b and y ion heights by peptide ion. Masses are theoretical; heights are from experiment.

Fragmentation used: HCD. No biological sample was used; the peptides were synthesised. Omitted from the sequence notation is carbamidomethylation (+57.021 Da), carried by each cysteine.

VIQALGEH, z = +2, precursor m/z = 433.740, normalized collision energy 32
- 156.077	100 "y1"
- 213.160	19 "b2"
- 228.116	4 "y4^2"
- 285.119	13 "y2"
- 341.218	7 "b3"
- 342.141	55 "y3"
- 412.255	2 "b4"
- 455.225	37 "y4"
- 526.262	48 "y5"
- 654.321	23 "y6"
- 767.405	7 "y7"

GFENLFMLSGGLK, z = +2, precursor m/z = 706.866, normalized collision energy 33
- 147.113	7 "y1"
- 205.097	34 "b2"
- 260.197	3 "y2"
- 317.218	6 "y3"
- 334.140	8 "b3"
- 374.240	18 "y4"
- 448.183	7 "b4"
- 461.272	39 "y5"
- 561.267	14 "b5"
- 574.356	32 "y6"
- 678.355	2 "y12^2"
- 705.396	56 "y7"
- 708.335	2 "b6"
- 852.465	100 "y8"
- 965.549	20 "y9"
- 1079.592	23 "y10"
- 1208.634	11 "y11"

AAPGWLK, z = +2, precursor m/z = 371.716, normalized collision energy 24
- 143.081	13 "b2"
- 147.113	2 "y1"
- 260.197	1 "y2"
- 300.679	100 "y5^2"
- 336.197	2 "y6^2"
- 446.276	2 "y3"
- 503.298	9 "y4"
- 600.350	37 "y5"

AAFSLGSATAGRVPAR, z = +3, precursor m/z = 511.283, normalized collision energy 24
- 143.081	9 "b2"
- 290.150	6 "b3"
- 377.182	5 "b4"
- 414.246	2 "y8^2"
- 449.764	3 "y9^2"
- 490.266	4 "b5"
- 493.281	12 "y10^2"
- 521.791	100 "y11^2"
- 578.333	44 "y12^2"
- 621.849	70 "y13^2"
- 695.383	41 "y14^2"
- 730.902	3 "y15^2"

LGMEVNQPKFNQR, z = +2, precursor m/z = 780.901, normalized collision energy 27
- 175.119	3 "y1"
- 302.153	6 "b3"
- 303.178	2 "y2"
- 417.220	12 "y3"
- 431.196	20 "b4"
- 516.273	10 "y8^2"
- 530.264	13 "b5"
- 564.289	14 "y4"
- 565.807	18 "y9^2"
- 630.328	19 "y10^2"
- 644.307	3 "b6"
- 692.384	3 "y5"
- 695.848	22 "y11^2"
- 724.359	23 "y12^2"
- 789.437	100 "y6"
- 917.495	19 "y7"
- 997.514	3 "b9"
- 1031.538	48 "y8"
- 1130.607	16 "y9"
- 1144.582	8 "b10"
- 1259.649	3 "y10"

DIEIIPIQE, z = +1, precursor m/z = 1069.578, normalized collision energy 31
- 229.118	19 "b2"
- 276.119	40 "y2"
- 358.161	100 "b3"
- 389.203	5 "y3"
- 471.245	49 "b4"
- 486.256	78 "y4"
- 584.329	3 "b5"
- 599.340	8 "y5"
- 681.382	3 "b6"

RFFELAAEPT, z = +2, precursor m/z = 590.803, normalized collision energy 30
- 120.066	5 "y1"
- 217.118	100 "y2"
- 346.161	2 "y3"
- 382.708	2 "b6^2"
- 580.288	3 "b4"
- 693.372	6 "b5"
- 764.409	11 "b6"
- 835.446	17 "b7"
- 964.489	73 "b8"

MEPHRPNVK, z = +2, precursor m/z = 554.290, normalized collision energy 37
- 147.113	12 "y1"
- 246.181	5 "y2"
- 261.090	19 "b2"
- 375.722	22 "y6^2"
- 424.248	100 "y7^2"
- 457.277	13 "y4"
- 488.770	2 "y8^2"
- 613.378	18 "y5"
- 651.303	3 "b5"
- 750.437	26 "y6"
- 847.490	78 "y7"
- 862.399	4 "b7"
- 976.532	6 "y8"